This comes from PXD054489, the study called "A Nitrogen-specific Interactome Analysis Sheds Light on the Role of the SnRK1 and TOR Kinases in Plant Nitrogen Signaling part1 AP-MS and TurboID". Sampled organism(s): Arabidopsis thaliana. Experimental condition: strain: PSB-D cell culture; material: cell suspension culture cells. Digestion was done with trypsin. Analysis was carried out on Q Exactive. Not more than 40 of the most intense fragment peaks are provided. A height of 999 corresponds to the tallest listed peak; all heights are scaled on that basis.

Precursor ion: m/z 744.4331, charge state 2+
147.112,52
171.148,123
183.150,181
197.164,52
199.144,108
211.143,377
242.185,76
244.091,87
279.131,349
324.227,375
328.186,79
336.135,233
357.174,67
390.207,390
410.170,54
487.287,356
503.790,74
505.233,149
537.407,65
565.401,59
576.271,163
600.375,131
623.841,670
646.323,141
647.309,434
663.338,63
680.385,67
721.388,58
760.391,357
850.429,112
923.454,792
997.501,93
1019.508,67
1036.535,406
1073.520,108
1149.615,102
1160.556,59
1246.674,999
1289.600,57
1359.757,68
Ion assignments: 390.207 is y4 | 505.233 is y5 | 576.271 is y6 | 647.309 is y7 | 760.391 is y8 | 923.454 is y9 | 1036.535 is y10 | 1149.615 is y11 | 1246.674 is y12 | 623.841 is y12^2 | 1359.757 is y13 | 680.385 is y13^2 | 242.185 is b2 | 565.401 is b5 | 1019.508 is y10-NH3 | 537.407 is a5 | 183.150 is int. LP-CO | 211.143 is int. LP | 324.227 is int. LPL | 487.287 is int. PLIY | 600.375 is int. PLIYL
Matches:
- KLPLIYLAAN[Deamidated]SGAR (prob. 99%)
Molecular formula: C68H114N18O19
Calculated monoisotopic mass: 1486.8508 Da
Mass error: +0.6 ppm
Share of listed intensity explained: 76%
Cleavages seen: 10 of 13
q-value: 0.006
Residues the ladder does not order: S11-R14